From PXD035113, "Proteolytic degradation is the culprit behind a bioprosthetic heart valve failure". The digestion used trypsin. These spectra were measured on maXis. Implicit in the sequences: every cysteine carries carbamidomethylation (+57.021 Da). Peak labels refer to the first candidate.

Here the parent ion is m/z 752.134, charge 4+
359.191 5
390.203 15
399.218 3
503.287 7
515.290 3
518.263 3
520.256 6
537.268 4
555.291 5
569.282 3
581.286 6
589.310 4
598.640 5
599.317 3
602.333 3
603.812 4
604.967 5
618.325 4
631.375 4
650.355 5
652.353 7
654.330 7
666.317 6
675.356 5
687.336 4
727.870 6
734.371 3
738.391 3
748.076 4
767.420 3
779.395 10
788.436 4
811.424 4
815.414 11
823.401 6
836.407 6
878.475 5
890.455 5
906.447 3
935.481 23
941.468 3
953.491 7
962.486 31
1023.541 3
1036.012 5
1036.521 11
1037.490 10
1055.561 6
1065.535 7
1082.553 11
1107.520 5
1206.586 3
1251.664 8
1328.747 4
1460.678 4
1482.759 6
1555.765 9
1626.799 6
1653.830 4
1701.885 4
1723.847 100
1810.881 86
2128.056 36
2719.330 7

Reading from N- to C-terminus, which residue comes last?
Lysine, K.

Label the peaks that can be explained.
y3 +PDK = 359.191, y4 +R = 515.290, y5 +H = 652.353, y6 +Y = 815.414, y8 +YE = 1107.520, y9 +V = 1206.586, y10^2+ +T = 654.330, y11^2+ +F = 727.870, y12 +T = 1555.765, y13 +A = 1626.799, y14 +P = 1723.847, y15 +S = 1810.881, y16^2+ +L = 962.486, y17^2+ +F = 1036.012, y18 +G = 2128.056, b3 +IFE = 390.203, b4 +L = 503.287, b5 +F = 650.355, b6 +E = 779.395, b7 +V = 878.475, b8 +G = 935.481, b9 +F = 1082.553, y16-H2O^2+ = 953.491, internal PATFT = 518.263, internal FELF = 537.268, y17^2+ M+1 = 1036.521

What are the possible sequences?
  IFELFEVGFLSPATFTVYEYHRPDK (almost certain, 99%)

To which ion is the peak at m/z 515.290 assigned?
The ion at m/z 515.290 is y4, corresponding to the last 4 residues (RPDK), charge 1+.